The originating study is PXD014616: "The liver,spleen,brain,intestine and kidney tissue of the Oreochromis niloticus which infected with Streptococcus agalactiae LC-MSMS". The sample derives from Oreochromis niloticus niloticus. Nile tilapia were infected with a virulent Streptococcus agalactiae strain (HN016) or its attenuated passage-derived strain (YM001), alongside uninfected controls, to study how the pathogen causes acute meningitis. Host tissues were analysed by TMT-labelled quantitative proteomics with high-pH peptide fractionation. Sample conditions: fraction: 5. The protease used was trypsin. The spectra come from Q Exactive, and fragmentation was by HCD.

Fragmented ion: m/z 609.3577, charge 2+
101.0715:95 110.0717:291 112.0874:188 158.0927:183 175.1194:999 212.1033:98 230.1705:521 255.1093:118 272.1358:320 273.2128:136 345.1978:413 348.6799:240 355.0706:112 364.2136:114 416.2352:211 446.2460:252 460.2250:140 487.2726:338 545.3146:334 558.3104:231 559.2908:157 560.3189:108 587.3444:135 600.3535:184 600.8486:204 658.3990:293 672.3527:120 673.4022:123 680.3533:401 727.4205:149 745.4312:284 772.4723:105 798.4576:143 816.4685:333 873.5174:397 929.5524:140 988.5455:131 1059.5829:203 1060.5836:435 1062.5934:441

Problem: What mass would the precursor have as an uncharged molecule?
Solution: 1216.701 Da, calculated as (m/z − 1.00728) × 2.

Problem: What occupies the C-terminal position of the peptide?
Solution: That is arginine (R).

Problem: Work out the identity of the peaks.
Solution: y(1) +R (175.1194); y(5) (560.3189); y(6) +L (673.4022); y(7) +V (772.4723); y(8) +T (873.5174); b(1) +[TMT6plex]-D (345.1978); b(2) +T (446.2460); b(3) +V (545.3146); b(4) +L (658.3990); b(5) +S (745.4312); b(6) +A (816.4685); b(7) +L (929.5524); y(1)-NH3 (158.0927); y(2)-NH3 (272.1358); b(5)-H2O (727.4205); b(6)-H2O (798.4576); p-H2O^2+ (600.3535); p-NH3^2+ (600.8486); Imm-R-NH3 (112.0874); whole tag (230.1705)

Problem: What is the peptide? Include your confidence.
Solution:
1. [TMT6plex]-DTVLSALNR | 99%